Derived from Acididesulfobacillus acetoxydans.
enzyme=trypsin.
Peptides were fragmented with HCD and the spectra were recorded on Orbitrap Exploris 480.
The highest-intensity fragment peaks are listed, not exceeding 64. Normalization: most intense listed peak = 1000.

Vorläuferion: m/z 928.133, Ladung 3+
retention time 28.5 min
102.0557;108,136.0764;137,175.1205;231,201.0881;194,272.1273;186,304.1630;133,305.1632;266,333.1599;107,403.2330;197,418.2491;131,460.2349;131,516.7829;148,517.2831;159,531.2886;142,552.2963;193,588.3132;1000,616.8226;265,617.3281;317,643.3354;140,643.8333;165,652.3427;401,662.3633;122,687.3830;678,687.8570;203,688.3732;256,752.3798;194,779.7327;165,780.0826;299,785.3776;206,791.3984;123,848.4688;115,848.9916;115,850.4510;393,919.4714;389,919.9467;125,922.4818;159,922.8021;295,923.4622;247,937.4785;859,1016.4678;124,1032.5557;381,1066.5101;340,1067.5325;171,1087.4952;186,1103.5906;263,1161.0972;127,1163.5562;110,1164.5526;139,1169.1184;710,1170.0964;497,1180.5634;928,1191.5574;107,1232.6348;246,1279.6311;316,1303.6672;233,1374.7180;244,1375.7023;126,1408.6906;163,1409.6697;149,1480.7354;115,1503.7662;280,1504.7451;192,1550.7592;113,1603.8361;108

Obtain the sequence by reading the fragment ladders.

The precursor m/z of 928.133 at charge 3+ translates to a neutral mass of 2781.377 Da.

With water plus a proton (19.018) as the starting point, the y ladder from the C-terminus reads:
y1 175.1205: +156.1027 = R
y2 304.1630: +129.0425 = E
y3 403.2330: +99.0700 = V
y4 531.2886: +128.0556 = Q
y5 588.3132: +57.0246 = G
y6 687.3830: +99.0698 = V
y7 850.4510: +163.0680 = Y
y8 937.4785: +87.0275 = S
y9 1066.5101: +129.0316 = E
y10 1180.5634: +114.0533 = N
y11 1279.6311: +99.0677 = V
y12 1408.6906: +129.0595 = E
y14 1550.7592: +142.0686 = possibly A + A
Gap between the last y ion and the whole peptide (MH+): 1231.63 = residues left unassigned

b ions: N-terminus first, starting mass one proton (1.007):
b(n) 662.3633: +661.3560 = residues left unassigned
b(n) 791.3984: +129.0351 = E
b(n) 919.4714: +128.0730 = Q
b(n) 1032.5557: +113.0843 = L/I
b(n) 1103.5906: +71.0349 = A
b(n) 1232.6348: +129.0442 = E
b(n) 1303.6672: +71.0324 = A
b(n) 1374.7180: +71.0508 = A
b(n) 1503.7662: +129.0482 = E

Partial sequence: [661.3560]EQLAEAAEVNESYVGQVER. L is written for L/I.

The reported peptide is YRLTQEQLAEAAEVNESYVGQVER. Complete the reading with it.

- YRLTQ: calculated 661.355, observed 661.3560
Whole peptide: calculated 2781.357 Da, measured 2781.377.

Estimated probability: 0.99
Fragment annotation: Imm-E 102.0557; Imm-Y 136.0764; y1+ 175.1205; internal AE 201.0881; internal AEA 272.1273; y2+ 304.1630; y3+ 403.2330; b7++ 460.2349; b8++ 516.7829; b4-NH3+ 517.2831; y4+ 531.2886; b9++ 552.2963; y5+ 588.3132; b10++ 616.8226; b10++ iso1 617.3281; b11-H2O++ 643.3354; b11-NH3++ 643.8333; b11++ 652.3427; b5+ 662.3633; y6+ 687.3830; b12++ 687.8570; b13++ 752.3798; b6+ 791.3984; y7+ 850.4510; b7+ 919.4714; b16++ 923.4622; y8+ 937.4785; b8+ 1032.5557; y9+ 1066.5101; b9+ 1103.5906; y10-NH3+ 1163.5562; y10-NH3+ iso1 1164.5526; y10+ 1180.5634; b10+ 1232.6348; y11+ 1279.6311; b11+ 1303.6672; b12+ 1374.7180; y12+ 1408.6906; b13+ 1503.7662; y14+ 1550.7592